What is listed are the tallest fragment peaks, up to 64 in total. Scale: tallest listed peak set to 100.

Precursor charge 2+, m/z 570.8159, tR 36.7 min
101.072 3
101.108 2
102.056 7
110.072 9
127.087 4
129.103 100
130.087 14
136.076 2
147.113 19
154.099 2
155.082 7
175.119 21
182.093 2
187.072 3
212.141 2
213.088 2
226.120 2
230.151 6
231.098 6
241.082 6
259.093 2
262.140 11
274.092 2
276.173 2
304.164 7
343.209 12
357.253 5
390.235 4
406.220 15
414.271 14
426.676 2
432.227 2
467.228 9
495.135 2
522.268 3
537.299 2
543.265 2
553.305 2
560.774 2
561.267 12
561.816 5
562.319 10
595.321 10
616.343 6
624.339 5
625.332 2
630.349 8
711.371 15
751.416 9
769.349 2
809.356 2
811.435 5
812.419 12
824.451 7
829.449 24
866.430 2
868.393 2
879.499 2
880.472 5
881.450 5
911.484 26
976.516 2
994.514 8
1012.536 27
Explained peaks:
- 101.11: a1
- 129.10: y1-H2O
- 130.09: y1-NH3
- 147.11: y1
- 212.14: b2-H2O
- 230.15: b2
- 262.14: y2
- 304.16: y5-NH3 2+
- 390.24: y3
- 537.30: y4
- 561.82: prec-H2O 2+
- 624.34: y5
- 711.37: y6
- 824.45: y7
- 879.50: b8
- 911.48: y8
- 976.52: b9-H2O
- 994.51: b9
- 1012.54: y9
Rank 1: KTSISSFKDK (confidence 99%)
Precursor error: -1.2 ppm
Bonds covered: 9 of 9
Observed mass: 1139.617 Da

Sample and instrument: Taxon: Homo sapiens. Recorded for this sample: material: cell line; strain: PEO1. The peptides result from digestion with trypsin. Fragmentation type: HCD.